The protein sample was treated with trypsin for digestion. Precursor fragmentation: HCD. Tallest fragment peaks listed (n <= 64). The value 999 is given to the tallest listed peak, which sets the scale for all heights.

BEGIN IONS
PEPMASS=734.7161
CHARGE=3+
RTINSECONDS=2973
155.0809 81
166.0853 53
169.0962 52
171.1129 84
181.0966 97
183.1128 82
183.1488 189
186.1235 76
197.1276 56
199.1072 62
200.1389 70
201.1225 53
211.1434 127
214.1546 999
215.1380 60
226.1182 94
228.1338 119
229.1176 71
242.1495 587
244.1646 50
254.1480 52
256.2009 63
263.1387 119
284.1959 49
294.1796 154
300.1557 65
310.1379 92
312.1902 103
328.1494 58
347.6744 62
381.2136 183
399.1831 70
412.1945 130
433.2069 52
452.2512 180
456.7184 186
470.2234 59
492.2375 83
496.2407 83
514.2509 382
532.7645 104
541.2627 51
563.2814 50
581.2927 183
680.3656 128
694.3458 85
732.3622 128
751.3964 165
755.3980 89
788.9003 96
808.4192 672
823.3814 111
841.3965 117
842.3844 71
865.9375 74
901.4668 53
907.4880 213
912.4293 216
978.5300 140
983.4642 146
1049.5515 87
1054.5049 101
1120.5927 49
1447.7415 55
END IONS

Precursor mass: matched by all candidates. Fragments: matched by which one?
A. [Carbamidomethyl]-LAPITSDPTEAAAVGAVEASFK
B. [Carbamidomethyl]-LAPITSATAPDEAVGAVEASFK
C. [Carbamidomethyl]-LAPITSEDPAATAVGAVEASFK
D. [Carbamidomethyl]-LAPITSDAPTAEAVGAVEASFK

The peptide is [Carbamidomethyl]-LAPITSDPTEAAAVGAVEASFK (A). A count of matched b and y ions gives 15 for A, 11 for B, 11 for C and 13 for D.

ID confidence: fairly high, 90%
Peak identities: {"294.1796": "y2", "381.2136": "y3", "452.2512": "y4", "581.2927": "y5", "680.3656": "y6", "751.3964": "y7", "808.4192": "y8", "907.4880": "y9", "978.5300": "y10", "1049.5515": "y11", "1120.5927": "y12", "1447.7415": "y15", "171.1129": "b1", "242.1495": "b2", "755.3980": "b7", "563.2814": "y5-H2O", "214.1546": "a2", "169.0962": "internal AP", "181.0966": "internal PT-H2O", "183.1488": "internal PI-CO", "197.1276": "internal IT-H2O", "199.1072": "internal PT", "201.1225": "internal VE-CO", "211.1434": "internal PI", "215.1380": "internal IT", "228.1338": "internal AVG", "229.1176": "internal VE", "300.1557": "internal AVE", "310.1379": "internal PTE-H2O", "312.1902": "internal PIT", "328.1494": "internal PTE", "470.2234": "internal PTEAA", "514.2509": "internal PITSD", "541.2627": "internal PTEAAA"}